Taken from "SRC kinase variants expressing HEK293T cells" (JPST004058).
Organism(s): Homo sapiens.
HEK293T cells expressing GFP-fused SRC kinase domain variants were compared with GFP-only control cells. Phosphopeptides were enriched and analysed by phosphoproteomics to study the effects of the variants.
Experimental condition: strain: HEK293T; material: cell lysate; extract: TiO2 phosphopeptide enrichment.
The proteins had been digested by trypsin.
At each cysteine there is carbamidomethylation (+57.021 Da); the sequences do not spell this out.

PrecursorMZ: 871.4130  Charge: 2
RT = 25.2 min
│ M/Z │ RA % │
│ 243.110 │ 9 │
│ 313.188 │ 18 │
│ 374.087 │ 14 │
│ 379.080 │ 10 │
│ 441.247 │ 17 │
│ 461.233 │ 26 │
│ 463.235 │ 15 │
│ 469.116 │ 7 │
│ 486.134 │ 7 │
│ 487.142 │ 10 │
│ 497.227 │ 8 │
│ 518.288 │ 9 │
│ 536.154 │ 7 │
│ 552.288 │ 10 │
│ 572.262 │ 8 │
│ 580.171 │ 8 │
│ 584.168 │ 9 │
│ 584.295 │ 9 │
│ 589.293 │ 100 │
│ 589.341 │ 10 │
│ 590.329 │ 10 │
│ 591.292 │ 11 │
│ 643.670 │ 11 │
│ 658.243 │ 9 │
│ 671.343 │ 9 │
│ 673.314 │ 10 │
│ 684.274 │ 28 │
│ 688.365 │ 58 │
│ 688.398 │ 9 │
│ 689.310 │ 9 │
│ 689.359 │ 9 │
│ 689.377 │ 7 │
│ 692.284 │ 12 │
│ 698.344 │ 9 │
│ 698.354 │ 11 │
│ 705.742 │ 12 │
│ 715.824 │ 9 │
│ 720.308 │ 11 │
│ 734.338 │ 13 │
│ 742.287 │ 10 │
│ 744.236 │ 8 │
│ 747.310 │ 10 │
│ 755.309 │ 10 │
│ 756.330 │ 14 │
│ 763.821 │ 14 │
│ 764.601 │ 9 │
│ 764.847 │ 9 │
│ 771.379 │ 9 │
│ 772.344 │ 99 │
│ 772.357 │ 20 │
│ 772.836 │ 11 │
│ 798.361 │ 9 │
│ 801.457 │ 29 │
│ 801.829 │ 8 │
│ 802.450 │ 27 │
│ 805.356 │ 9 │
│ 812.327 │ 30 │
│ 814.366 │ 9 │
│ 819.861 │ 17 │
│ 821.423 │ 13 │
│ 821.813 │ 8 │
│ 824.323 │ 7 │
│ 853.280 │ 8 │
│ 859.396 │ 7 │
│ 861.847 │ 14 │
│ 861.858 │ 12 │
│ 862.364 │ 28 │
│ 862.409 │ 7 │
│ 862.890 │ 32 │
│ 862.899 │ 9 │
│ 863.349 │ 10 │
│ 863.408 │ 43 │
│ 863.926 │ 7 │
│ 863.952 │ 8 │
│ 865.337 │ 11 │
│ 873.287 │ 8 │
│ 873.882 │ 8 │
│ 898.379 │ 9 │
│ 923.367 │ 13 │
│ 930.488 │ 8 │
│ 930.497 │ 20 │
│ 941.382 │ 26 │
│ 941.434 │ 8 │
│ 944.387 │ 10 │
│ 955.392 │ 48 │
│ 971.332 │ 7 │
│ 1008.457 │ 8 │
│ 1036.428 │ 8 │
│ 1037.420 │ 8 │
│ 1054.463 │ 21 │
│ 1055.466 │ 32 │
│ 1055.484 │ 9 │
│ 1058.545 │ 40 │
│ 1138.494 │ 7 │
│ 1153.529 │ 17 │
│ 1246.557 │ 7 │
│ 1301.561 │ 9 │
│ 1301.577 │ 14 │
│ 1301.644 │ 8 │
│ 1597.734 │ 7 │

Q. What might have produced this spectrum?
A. VVNQY[Phospho]QELVQNEAK
Match probability: 99%
Next best: nothing close

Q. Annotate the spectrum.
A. 313.188 = b3, 441.247 = b4, 461.233 = y4, 572.262 = y5-NH3, 589.293 = y5, 671.343 = y6-NH3, 684.274 = b5, 688.365 = y6, 763.821 = y12-NH3++, 772.344 = y12++, 801.457 = y7, 812.327 = b6, 862.409 = prec-H2O++, 862.899 = prec-NH3++, 923.367 = b7-H2O, 930.488 = y8, 941.382 = b7, 1037.420 = b8-NH3, 1054.463 = b8, 1058.545 = y9, 1153.529 = b9, 1301.577 = y10

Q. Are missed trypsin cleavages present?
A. None were missed.

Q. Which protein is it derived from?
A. Transcription factor SPT20 homolog (SUPT20H, Q8NEM7), residues 405 to 418.

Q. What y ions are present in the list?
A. y4, y5, y6, y7, y8, y9, y10 and y12.